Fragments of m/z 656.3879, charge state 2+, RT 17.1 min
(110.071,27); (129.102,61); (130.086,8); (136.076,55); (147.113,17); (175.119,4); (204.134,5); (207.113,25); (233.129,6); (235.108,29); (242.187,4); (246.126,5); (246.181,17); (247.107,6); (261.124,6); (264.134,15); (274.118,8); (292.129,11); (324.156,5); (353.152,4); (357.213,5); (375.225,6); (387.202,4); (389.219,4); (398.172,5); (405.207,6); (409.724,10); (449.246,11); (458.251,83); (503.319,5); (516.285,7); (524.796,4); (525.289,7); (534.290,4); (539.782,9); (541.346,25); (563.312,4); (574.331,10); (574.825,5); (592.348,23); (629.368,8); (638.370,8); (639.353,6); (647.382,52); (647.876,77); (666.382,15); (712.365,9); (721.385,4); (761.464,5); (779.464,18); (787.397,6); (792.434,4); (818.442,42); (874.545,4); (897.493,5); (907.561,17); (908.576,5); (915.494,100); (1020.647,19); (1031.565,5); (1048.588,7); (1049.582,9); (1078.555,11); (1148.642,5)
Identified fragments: 147.113 [y1], 246.181 [y2], 375.225 [y3], 503.319 [y4], 666.382 [y5], 779.464 [y6], 907.561 [y7], 1020.647 [y8], 292.129 [b2], 129.102 [y1-H2O], 130.086 [y1-NH3], 357.213 [y3-H2O], 274.118 [b2-H2O], 387.202 [b3-H2O], 516.285 [b4-NH3], 629.368 [b5-NH3], 792.434 [b6-NH3], 1048.588 [b8-H2O], 524.796 [b8-H2O++], 525.289 [b8-NH3++], 1148.642 [b9-NH3], 574.331 [b9-H2O++], 574.825 [b9-NH3++], 264.134 [a2], 647.382 [precursor-H2O++], 647.876 [precursor-NH3++], 242.187 [LK internal], 534.290 [LYKE internal], 136.076 [imm Y]
Best hit: QYLKLYKEVK 0.99
Error: +1.1 ppm
Explained intensity: 48%
Organism: Akkermansia muciniphila
Probable second peptide in the scan: AYYPPEPYKGK, 2+, precursor 656.83. Ions: 204.134 [y2], 235.108 [b2], 398.172 [b3], 592.348 [y5], 721.385 [y6], 818.442 [y7], 915.494 [y8], 1078.555 [y9]

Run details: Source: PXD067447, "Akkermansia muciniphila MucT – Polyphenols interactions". organism=Akkermansia muciniphila ATCC BAA-835. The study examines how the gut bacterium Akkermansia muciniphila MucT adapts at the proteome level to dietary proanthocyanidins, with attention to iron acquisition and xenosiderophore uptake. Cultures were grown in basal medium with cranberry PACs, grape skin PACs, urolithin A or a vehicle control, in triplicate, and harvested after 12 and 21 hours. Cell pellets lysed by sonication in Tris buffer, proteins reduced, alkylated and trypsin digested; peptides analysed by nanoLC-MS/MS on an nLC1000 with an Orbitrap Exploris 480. The sample: strain: MucT (ATCC BAA-835); material: cells; medium: basal medium; treatment: vehicle control; time: 21 h. The sample was digested using trypsin. Peptides were fragmented with HCD and the spectra were recorded on Orbitrap Exploris 480.